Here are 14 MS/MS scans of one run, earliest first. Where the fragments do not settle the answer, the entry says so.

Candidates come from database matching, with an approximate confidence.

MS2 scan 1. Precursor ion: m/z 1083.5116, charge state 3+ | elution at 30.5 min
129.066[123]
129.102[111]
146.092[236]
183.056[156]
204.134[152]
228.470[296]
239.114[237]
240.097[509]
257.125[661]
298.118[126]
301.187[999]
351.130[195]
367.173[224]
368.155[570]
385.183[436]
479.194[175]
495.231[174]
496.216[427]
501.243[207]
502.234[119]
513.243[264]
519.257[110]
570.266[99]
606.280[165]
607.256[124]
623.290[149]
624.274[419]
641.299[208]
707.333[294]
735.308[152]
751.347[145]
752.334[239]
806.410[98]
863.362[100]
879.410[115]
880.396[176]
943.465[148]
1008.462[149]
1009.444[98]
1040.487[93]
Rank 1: QQQQQQQQQQQQQQQQQQHVTSW[Dioxidation]PGK 0.40
Fragment assignments: 204.134 [y2] | 301.187 [y3] | 519.257 [y4] | 707.333 [y6] | 806.410 [y7] | 943.465 [y8] | 257.125 [b2] | 385.183 [b3] | 513.243 [b4] | 641.299 [b5] | 129.102 [y1-18] | 501.243 [y4-18] | 502.234 [y4-17] | 239.114 [b2-18] | 240.097 [b2-17] | 367.173 [b3-18] | 368.155 [b3-17] | 495.231 [b4-18] | 496.216 [b4-17] | 623.290 [b5-18] | 624.274 [b5-17] | 751.347 [b6-18] | 752.334 [b6-17] | 879.410 [b7-18] | 880.396 [b7-17] | 1008.462 [b8-17]

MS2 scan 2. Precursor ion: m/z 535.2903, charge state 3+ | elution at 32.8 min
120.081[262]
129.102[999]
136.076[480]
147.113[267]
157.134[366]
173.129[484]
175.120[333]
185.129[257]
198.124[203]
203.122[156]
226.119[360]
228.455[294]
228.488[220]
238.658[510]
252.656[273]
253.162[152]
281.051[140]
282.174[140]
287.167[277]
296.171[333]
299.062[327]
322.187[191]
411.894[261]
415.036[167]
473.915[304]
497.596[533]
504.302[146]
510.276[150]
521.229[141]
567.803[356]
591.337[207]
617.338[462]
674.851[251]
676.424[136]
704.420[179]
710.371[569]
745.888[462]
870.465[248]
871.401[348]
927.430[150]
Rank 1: LAADVGK[Methyl]AGAEREFR 0.45; LAADVGKAGAER[Methyl]EFR 0.35
Same sequence; the site is what is uncertain.
Fragment assignments (top candidate): 175.120 [y1] | 322.187 [y2] | 226.119 [y3^2+] | 567.803 [y10^2+] | 617.338 [y11^2+] | 674.851 [y12^2+] | 710.371 [y13^2+] | 473.915 [y13^3+] | 745.888 [y14^2+] | 497.596 [y14^3+] | 185.129 [b2] | 157.134 [a2] | 120.081 [immonium F]

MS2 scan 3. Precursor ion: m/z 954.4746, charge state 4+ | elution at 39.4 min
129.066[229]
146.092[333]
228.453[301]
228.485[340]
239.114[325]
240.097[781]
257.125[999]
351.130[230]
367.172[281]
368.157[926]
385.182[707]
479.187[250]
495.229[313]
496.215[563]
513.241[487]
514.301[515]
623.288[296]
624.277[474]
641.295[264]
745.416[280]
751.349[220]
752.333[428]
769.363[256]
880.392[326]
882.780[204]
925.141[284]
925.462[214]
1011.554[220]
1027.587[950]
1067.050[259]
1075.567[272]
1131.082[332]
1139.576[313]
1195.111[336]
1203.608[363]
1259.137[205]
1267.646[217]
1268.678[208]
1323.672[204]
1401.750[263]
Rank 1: QQQQQQQQQQQQQQQQQHVTSWPGKQVETLR 0.90
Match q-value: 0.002
Fragment assignments: 745.416 [y6] | 1027.587 [y9] | 514.301 [y9^2+] | 1401.750 [y12] | 1075.567 [y18^2+] | 1139.576 [y19^2+] | 1203.608 [y20^2+] | 1267.646 [y21^2+] | 257.125 [b2] | 385.182 [b3] | 513.241 [b4] | 641.295 [b5] | 769.363 [b6] | 1067.050 [y18-17^2+] | 1131.082 [y19-17^2+] | 1195.111 [y20-17^2+] | 1259.137 [y21-17^2+] | 239.114 [b2-18] | 240.097 [b2-17] | 367.172 [b3-18] | 368.157 [b3-17] | 495.229 [b4-18] | 496.215 [b4-17] | 623.288 [b5-18] | 624.277 [b5-17] | 751.349 [b6-18] | 752.333 [b6-17] | 880.392 [b7-17]

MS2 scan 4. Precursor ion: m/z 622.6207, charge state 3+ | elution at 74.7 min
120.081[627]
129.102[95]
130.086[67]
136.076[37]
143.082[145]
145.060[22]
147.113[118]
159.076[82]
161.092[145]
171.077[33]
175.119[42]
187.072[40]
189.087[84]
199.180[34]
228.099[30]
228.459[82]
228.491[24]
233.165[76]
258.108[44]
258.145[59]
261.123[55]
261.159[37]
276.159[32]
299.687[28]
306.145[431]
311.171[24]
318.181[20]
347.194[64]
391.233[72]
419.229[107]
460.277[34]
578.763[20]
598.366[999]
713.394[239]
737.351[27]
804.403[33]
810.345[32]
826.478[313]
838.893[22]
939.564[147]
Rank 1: STGEAFVQFASQEIAEK + an aluminium ion in place of three protons (+23.958 Da) (site open) 0.40
Fragment assignments: 147.113 [y1] | 276.159 [y2] | 347.194 [y3] | 460.277 [y4] | 189.087 [b2] | 129.102 [y1-18] | 130.086 [y1-17] | 258.145 [y2-18] | 578.763 [y10-18^2+] | 737.351 [y13-18^2+] | 171.077 [b2-18] | 228.099 [b3-18] | 161.092 [a2] | 258.108 [internal GEA] | 306.145 [internal FAS] | 318.181 [internal AFV] | 120.081 [immonium F]

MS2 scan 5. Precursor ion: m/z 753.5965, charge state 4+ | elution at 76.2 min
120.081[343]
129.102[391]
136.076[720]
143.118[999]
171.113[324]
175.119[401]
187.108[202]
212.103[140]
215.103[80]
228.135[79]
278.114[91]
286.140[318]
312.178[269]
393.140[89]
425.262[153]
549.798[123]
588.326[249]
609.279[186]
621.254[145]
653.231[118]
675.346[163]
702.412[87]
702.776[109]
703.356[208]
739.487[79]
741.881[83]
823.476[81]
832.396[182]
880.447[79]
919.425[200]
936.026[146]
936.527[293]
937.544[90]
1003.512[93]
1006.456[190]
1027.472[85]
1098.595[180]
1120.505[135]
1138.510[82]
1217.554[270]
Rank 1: GLDVEDVKFVINYDYPNSSEDYIHR, carrying an aluminium ion in place of three protons (+23.958 Da) at an undetermined site 0.90
Fragment assignments: 175.119 [y1] | 312.178 [y2] | 425.262 [y3] | 588.326 [y4] | 703.356 [y5] | 832.396 [y6] | 919.425 [y7] | 1006.456 [y8] | 1120.505 [y9] | 1217.554 [y10] | 609.279 [y10^2+] | 171.113 [b2] | 286.140 [b3] | 653.231 [b6] | 1027.472 [b9] | 143.118 [a2] | 187.108 [internal DV-28] | 212.103 [internal PN] | 215.103 [internal DV] | 228.135 [internal IN] | 278.114 [internal NY] | 393.140 [internal NYD] | 120.081 [immonium F] | 136.076 [immonium Y]

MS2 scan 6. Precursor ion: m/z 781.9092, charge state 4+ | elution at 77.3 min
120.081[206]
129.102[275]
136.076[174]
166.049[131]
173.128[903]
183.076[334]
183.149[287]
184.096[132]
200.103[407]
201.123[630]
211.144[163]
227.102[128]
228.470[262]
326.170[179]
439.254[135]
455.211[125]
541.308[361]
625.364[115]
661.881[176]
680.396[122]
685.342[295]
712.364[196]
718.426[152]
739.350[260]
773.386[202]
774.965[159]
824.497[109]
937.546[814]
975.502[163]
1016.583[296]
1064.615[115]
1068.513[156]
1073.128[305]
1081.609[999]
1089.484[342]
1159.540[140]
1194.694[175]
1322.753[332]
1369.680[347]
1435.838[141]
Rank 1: AQPLEDLAGLKELFQTPICTDKPTTHEK at M+1 0.60
Fragment assignments: 712.364 [y6] | 1159.540 [y10] | 1369.680 [y12] | 685.342 [y12^2+] | 975.502 [y26^3+] | 200.103 [b2] | 129.102 [y1-18] | 183.076 [b2-17] | 120.081 [immonium F]

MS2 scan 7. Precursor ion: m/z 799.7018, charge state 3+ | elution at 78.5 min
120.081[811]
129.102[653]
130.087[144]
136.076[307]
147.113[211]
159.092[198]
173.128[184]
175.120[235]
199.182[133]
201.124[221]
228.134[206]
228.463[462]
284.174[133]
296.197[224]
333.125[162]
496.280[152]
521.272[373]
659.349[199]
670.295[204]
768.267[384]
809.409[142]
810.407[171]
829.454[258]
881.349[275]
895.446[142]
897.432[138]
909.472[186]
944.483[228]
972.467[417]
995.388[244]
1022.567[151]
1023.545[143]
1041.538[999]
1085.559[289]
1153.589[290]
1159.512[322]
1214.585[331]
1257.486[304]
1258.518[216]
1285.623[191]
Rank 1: RGGS[Phospho]DTNLNFDVPDGILDFHK 0.85; RGGSDT[Phospho]NLNFDVPDGILDFHK 0.10
Same sequence; the site is what is uncertain.
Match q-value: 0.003
Fragment assignments (top candidate): 147.113 [y1] | 284.174 [y2] | 659.349 [y5] | 829.454 [y7] | 944.483 [y8] | 1041.538 [y9] | 521.272 [y9^2+] | 768.267 [b7] | 881.349 [b8] | 995.388 [b9] | 1257.486 [b11] | 129.102 [y1-18] | 130.087 [y1-17] | 670.295 [b7-98] | 1159.512 [b11-98] | 228.134 [internal NL] | 496.280 [internal PDGIL] | 120.081 [immonium F]

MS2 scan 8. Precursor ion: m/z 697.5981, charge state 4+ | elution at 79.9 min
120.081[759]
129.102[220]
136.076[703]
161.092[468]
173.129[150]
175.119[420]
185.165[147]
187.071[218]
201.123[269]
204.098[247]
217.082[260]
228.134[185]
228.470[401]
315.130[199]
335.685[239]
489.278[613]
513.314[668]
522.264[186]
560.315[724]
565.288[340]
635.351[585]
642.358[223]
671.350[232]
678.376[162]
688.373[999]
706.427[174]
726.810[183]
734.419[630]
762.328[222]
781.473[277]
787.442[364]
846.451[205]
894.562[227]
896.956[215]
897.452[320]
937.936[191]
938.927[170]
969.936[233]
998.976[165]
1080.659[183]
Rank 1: RTTYLVLDEADRMLDM[Oxidation]GFEPQIR at M+2 0.80; RTTYLVLDEADRM[Oxidation]LDMGFEPQIR at M+2 0.10
Same sequence; the site is what is uncertain.
Fragment assignments (top candidate): 175.119 [y1] | 513.314 [y4] | 642.358 [y5] | 846.451 [y7] | 969.936 [y16^2+] | 522.264 [b4] | 635.351 [b5] | 734.419 [b6] | 896.956 [b15^2+] | 998.976 [b17^2+] | 937.936 [y16-64^2+] | 706.427 [a6] | 120.081 [immonium F] | 136.076 [immonium Y] | 897.452 [b15^2+ iso1]

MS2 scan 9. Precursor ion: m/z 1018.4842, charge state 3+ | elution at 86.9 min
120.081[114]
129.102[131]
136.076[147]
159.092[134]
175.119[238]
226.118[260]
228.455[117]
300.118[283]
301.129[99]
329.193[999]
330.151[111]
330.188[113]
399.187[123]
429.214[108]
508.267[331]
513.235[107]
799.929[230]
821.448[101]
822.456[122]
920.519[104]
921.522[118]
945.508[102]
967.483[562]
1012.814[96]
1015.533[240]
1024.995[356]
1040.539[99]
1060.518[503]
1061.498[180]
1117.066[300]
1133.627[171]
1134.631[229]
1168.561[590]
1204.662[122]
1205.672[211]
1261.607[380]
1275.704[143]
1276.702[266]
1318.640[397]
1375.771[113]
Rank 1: ETSVNWCLADGYDLEILDGTRGTVDGPR at M+1 0.90
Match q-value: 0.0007
Fragment assignments: 175.119 [y1] | 329.193 [y3] | 1015.533 [y10] | 508.267 [y10^2+] | 799.929 [y15^2+] | 967.483 [y18^2+] | 1024.995 [y19^2+] | 1060.518 [y20^2+] | 1117.066 [y21^2+] | 1168.561 [y22^2+] | 1261.607 [y23^2+] | 300.118 [b3-18] | 399.187 [b4-18] | 513.235 [b5-18] | 301.129 [internal NW] | 136.076 [immonium Y] | 159.092 [immonium W]

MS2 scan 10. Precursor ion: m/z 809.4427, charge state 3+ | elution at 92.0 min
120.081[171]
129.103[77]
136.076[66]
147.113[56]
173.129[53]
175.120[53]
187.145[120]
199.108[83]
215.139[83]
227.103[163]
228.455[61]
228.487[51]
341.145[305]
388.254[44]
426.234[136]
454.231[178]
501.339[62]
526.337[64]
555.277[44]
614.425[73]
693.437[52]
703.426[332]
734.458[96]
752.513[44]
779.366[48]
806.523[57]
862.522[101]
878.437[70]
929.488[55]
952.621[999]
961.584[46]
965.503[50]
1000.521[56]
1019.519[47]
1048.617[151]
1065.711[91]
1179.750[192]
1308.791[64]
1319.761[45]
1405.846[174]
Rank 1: LGLAAAAAAAAAELYGRAEPPFAPR at M+1 0.60; YHEKLAVSLYSSSLPPHLSGIK 0.15
More than one sequence is compatible with the scan.
Fragment assignments (top candidate): 175.120 [y1] | 929.488 [y18^2+] | 1000.521 [y20^2+] | 120.081 [immonium F] | 136.076 [immonium Y]

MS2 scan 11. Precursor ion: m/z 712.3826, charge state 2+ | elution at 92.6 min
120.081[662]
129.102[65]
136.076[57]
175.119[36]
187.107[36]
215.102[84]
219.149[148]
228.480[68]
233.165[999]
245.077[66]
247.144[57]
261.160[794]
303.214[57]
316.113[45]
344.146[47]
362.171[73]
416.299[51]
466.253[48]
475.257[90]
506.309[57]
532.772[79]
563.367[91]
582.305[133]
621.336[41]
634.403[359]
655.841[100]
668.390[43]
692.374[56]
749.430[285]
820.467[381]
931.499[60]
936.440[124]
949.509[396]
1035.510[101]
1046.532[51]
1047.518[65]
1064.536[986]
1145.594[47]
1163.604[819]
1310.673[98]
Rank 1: LFVDEADAFLRK 0.99
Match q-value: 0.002
Fragment assignments: 303.214 [y2] | 416.299 [y3] | 563.367 [y4] | 634.403 [y5] | 749.430 [y6] | 820.467 [y7] | 949.509 [y8] | 1064.536 [y9] | 532.772 [y9^2+] | 1163.604 [y10] | 582.305 [y10^2+] | 1310.673 [y11] | 655.841 [y11^2+] | 261.160 [b2] | 475.257 [b4] | 129.102 [y1-18] | 931.499 [y8-18] | 466.253 [y8-18^2+] | 1046.532 [y9-18] | 1047.518 [y9-17] | 1145.594 [y10-18] | 233.165 [a2] | 187.107 [internal VD-28] | 215.102 [internal VD] | 219.149 [internal FV-28] | 245.077 [internal DE] | 247.144 [internal FV] | 316.113 [internal DEA] | 344.146 [internal VDE] | 362.171 [internal FVD] | 120.081 [immonium F]

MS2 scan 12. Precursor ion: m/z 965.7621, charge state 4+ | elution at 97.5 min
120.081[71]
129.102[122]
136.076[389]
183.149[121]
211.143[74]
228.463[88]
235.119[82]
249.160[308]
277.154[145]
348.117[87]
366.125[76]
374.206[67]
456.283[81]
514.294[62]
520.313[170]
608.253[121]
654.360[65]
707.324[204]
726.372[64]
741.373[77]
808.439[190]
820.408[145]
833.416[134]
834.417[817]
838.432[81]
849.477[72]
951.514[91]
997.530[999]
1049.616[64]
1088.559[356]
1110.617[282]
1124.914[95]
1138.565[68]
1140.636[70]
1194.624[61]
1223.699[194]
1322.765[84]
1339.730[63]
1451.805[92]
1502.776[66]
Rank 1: IYPLPHMYVIKDLVPDLSNFYAQYKSIEPYLK at M+2 0.90
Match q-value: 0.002
Fragment assignments: 520.313 [y4] | 849.477 [y7] | 1140.636 [y9] | 1339.730 [y11] | 1502.776 [y12] | 1088.559 [y18^2+] | 1194.624 [y20^2+] | 277.154 [b2] | 374.206 [b3] | 129.102 [y1-18] | 834.417 [b7-18] | 249.160 [a2] | 183.149 [internal PL-28] | 211.143 [internal PL] | 235.119 [internal PH] | 456.283 [internal VIKD] | 741.373 [internal PHMYVI] | 120.081 [immonium F] | 136.076 [immonium Y]

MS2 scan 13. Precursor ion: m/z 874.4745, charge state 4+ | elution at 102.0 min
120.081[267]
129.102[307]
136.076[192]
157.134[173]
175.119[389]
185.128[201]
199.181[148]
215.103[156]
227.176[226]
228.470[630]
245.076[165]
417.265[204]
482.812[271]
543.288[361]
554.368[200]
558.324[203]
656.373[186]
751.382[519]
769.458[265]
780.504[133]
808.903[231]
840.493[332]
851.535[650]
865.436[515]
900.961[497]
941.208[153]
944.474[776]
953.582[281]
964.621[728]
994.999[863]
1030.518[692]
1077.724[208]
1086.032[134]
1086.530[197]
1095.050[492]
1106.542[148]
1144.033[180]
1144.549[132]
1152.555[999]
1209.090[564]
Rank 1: ALIKQPTVLILDEATSALDAESERVVQEALDR at M+1 0.90
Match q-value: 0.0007
Fragment assignments: 175.119 [y1] | 751.382 [y13^2+] | 808.903 [y14^2+] | 865.436 [y15^2+] | 900.961 [y16^2+] | 944.474 [y17^2+] | 994.999 [y18^2+] | 1030.518 [y19^2+] | 1095.050 [y20^2+] | 1152.555 [y21^2+] | 1209.090 [y22^2+] | 185.128 [b2] | 554.368 [b5] | 851.535 [b8] | 964.621 [b9] | 482.812 [b9^2+] | 1086.032 [y20-18^2+] | 1086.530 [y20-17^2+] | 1144.033 [y21-17^2+] | 417.265 [b8-18^2+] | 157.134 [a2] | 199.181 [internal LI-28] | 227.176 [internal LI] | 245.076 [internal DE]

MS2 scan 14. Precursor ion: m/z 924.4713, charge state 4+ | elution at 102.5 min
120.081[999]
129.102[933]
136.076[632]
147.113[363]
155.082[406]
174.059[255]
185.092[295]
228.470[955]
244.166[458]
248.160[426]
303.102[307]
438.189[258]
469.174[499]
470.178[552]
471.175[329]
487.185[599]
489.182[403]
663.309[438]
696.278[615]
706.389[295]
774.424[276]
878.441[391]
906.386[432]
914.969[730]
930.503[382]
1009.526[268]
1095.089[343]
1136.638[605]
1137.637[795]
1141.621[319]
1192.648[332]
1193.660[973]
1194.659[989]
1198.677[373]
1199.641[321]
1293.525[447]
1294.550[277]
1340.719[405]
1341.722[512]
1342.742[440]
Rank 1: GPEPGPQPTMEGDVLDTLEALGYKGPLLEEQALTK at M+1 0.60
Fragment assignments: 147.113 [y1] | 248.160 [y2] | 1198.677 [y11] | 930.503 [y17^2+] | 1095.089 [y20^2+] | 155.082 [b2] | 663.309 [b7] | 1293.525 [b13] | 129.102 [y1-18] | 1192.648 [y22-17^2+] | 136.076 [immonium Y]

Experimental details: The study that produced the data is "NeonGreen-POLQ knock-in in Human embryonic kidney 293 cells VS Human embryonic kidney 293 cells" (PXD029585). organism=Homo sapiens. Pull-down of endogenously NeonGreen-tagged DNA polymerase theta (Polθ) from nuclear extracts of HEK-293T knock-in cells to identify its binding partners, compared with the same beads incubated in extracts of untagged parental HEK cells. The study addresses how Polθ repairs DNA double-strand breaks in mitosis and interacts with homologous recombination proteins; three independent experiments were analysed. Recorded for this sample: strain: HEK-293T; material: nuclear extract; extract: mNeonGreen-Trap immunoprecipitation. Cleavage enzyme: trypsin. The measurements used Orbitrap Exploris 480 as the mass spectrometer and HCD for fragmentation.